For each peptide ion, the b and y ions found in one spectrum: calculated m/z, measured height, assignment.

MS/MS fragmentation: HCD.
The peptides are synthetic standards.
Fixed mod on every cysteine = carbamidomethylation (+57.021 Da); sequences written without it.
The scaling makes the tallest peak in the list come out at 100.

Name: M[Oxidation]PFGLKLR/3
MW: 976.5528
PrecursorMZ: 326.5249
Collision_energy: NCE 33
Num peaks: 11
175.119 51 y1+
208.653 5 y3++
265.195 4 y4++
288.203 100 y2+
293.705 13 y5++
367.240 8 y6++
415.766 3 y7++
416.298 47 y3+
529.382 5 y4+
586.404 29 y5+
733.472 20 y6+

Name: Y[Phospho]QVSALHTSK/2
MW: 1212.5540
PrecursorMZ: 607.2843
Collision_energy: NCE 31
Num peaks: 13
147.113 29 y1+
234.145 20 y2+
335.193 16 y3+
372.096 95 b2+
421.740 5 y8++
471.164 15 b3+
472.251 25 y4+
485.769 5 y9++
585.336 19 y5+
656.373 24 y6+
743.405 100 y7+
842.473 80 y8+
879.376 6 b7+

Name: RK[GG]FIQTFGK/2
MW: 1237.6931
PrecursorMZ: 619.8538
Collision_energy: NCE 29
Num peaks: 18
147.113 35 y1+
204.134 100 y2+
330.203 4 b4++
351.203 53 y3+
394.232 9 b5++
399.246 3 b2+
444.756 17 b6++
452.250 32 y4+
518.290 6 b7++
546.315 8 b3+
546.801 6 b8++
580.309 11 y5+
659.399 27 b4+
693.393 3 y6+
787.457 51 b5+
888.505 63 b6+
1035.573 60 b7+
1092.595 40 b8+

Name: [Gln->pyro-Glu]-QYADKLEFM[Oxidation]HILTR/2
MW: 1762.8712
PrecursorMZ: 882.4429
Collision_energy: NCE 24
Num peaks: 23
175.119 20 y1+
276.167 18 y2+
346.140 5 b3+
389.251 30 y3+
461.167 6 b4+
502.335 16 y4+
588.316 5 y9++
589.262 9 b5+
639.394 22 y5+
652.363 100 y10++
702.346 42 b6+
709.877 18 y11++
745.395 10 y12++
786.429 18 y6+
831.388 29 b7+
933.497 44 y7+
978.457 10 b8+
1062.540 62 y8+
1175.624 42 y9+
1262.551 7 b10+
1375.635 11 b11+
1488.719 8 b12+
1589.767 6 b13+